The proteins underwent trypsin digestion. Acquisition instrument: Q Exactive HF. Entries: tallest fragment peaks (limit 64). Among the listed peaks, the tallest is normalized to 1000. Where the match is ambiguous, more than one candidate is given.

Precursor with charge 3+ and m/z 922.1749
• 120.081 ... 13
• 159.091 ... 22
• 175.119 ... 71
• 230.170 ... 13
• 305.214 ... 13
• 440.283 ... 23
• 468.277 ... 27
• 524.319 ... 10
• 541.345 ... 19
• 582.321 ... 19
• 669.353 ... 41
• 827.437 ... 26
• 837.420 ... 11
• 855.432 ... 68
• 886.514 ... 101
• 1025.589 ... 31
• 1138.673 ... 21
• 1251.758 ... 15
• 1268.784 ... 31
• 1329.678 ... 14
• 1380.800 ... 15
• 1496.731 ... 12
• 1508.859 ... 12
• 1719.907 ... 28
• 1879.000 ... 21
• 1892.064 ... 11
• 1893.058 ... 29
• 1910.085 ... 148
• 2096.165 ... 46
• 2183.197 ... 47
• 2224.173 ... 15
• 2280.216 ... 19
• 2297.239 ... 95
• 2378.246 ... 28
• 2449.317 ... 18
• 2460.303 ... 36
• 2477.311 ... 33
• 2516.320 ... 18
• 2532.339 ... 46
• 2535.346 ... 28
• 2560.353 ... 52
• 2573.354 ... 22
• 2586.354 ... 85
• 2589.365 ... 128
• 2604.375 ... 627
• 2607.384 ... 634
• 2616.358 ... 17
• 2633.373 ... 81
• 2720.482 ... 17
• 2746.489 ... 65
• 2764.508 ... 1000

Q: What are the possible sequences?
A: [+304.2071]-YNSWPSSLQELLRPTFPGVIR (confidence 99%)

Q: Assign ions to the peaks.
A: {"120.08": "F immonium", "159.09": "W immonium", "175.12": "y1", "305.21": "intact tag", "440.28": "a1", "468.28": "b1", "524.32": "y5-NH3", "541.35": "y5", "582.32": "b2", "669.35": "b3", "827.44": "a4", "837.42": "b4-H2O", "855.43": "b4", "886.51": "y8", "1025.59": "y9-NH3", "1138.67": "y10-NH3", "1251.76": "y11-NH3", "1268.78": "y11", "1380.80": "y12-NH3", "1496.73": "b10", "1508.86": "y13-NH3", "1879.00": "b13", "1892.06": "y17-H2O", "1893.06": "y17-NH3", "1910.09": "y17", "2096.17": "y18", "2183.20": "y19", "2224.17": "b16", "2280.22": "y20-NH3", "2297.24": "y20", "2378.25": "b18", "2449.32": "a19", "2460.30": "b19-NH3", "2477.31": "b19", "2573.35": "b20-NH3", "2764.51": "precursor"}

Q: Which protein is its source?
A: UDP-glucose:glycoprotein glucosyltransferase 1 (Uggt1, Q9JLA3), residues 470 to 490; the same sequence is also encoded elsewhere (other genes: 1).

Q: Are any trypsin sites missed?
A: Missed sites: 0.